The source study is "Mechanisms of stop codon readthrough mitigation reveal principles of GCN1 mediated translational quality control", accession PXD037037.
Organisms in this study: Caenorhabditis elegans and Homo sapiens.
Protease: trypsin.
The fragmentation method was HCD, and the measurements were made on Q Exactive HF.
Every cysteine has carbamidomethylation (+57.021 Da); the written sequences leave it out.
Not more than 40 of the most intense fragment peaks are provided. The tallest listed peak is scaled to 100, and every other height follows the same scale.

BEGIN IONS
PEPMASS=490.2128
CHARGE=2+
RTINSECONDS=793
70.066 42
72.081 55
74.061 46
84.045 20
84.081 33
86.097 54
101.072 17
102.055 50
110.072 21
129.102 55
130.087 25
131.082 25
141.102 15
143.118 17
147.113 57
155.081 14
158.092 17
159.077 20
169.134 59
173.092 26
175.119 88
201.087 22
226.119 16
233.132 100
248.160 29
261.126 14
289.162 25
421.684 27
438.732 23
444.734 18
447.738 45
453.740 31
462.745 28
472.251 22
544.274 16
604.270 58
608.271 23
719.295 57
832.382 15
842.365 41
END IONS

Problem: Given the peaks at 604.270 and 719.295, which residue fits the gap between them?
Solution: The step is 115.025; aspartate (D) has residue mass 115.027 and matches it.

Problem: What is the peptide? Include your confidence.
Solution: M(+15.99)LDGEENR
Probability correct: 99%

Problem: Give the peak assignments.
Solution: {"E-H2O immonium": 84.045, "L/I immonium": 86.097, "E immonium": 102.055, "y_1-NH3": 158.092, "y_1": 175.119, "a_2": 233.132, "b_2": 261.126, "y_2": 289.162, "y_5": 604.270, "y_6": 719.295, "y_7": 832.382}

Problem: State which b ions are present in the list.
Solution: b2.

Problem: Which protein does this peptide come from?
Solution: Intermediate filament protein ifa-4 (ifa-4, P90900, Caenorhabditis elegans), residues 415 to 422.